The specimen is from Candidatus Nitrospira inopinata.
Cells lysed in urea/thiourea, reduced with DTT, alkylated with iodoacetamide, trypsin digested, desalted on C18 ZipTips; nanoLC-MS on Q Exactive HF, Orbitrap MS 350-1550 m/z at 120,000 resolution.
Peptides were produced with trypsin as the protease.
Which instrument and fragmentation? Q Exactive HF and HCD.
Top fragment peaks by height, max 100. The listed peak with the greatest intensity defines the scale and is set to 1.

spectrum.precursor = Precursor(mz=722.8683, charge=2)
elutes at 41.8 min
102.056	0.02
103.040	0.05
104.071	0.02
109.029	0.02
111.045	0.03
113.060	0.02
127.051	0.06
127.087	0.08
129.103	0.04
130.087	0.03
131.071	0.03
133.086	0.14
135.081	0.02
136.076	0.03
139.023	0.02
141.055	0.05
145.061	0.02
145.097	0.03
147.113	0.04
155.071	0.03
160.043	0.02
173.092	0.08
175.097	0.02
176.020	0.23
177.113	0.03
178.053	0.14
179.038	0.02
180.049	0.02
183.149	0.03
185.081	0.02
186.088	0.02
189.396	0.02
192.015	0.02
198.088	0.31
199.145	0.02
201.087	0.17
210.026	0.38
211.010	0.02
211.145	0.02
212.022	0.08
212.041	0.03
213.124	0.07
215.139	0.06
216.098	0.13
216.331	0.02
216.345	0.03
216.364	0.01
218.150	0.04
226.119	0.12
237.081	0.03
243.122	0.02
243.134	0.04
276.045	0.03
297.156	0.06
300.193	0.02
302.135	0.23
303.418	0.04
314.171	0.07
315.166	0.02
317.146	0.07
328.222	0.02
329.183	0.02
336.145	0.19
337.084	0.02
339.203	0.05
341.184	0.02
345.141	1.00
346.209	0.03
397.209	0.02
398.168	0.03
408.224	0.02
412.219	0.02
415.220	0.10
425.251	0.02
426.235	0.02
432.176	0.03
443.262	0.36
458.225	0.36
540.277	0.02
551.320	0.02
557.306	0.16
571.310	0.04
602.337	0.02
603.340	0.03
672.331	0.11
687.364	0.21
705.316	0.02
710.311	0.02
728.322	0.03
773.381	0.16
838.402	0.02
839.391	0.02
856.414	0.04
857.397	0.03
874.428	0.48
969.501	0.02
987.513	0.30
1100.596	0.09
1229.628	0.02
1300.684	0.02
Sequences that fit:
1. (carb)-TAELITTDNPQAK (prob. 90%)
PTMs: carbamylation on the N-terminus
Theoretical neutral mass: 1443.7205 Da
Matched intensity: 59%
Source protein: Plastocyanin-like domain-containing protein (NITINOP_0723, A0A0S4KVS0)
Protein positions: 984-996
Protein's organism: Candidatus Nitrospira
Fragment annotation: 102.06 immonium E | 129.10 y1-H2O+ | 130.09 y1-NH3+ | 145.06 b1+ | 147.11 y1+ | 173.09 int. AE-CO | 198.09 b2-H2O+ | 201.09 int. AE | 215.14 int. IT | 216.10 b2+ | 218.15 y2+ | 226.12 int. PQ | 243.13 int. EL | 297.16 int. PQA | 314.17 int. AEL | 317.15 a3+ | 328.22 int. LIT | 329.18 y3-NH3+ | 345.14 b3+ | 346.21 y3+ | 425.25 y4-H2O+ | 426.24 y4-NH3+ | 432.18 int. TTDN | 443.26 y4+ | 458.23 b4+ | 540.28 y5-NH3+ | 557.31 y5+ | 571.31 b5+ | 672.33 y6+ | 773.38 y7+ | 856.41 y8-H2O+ | 857.40 y8-NH3+ | 874.43 y8+ | 969.50 y9-H2O+ | 987.51 y9+ | 1100.60 y10+ | 1300.68 y12+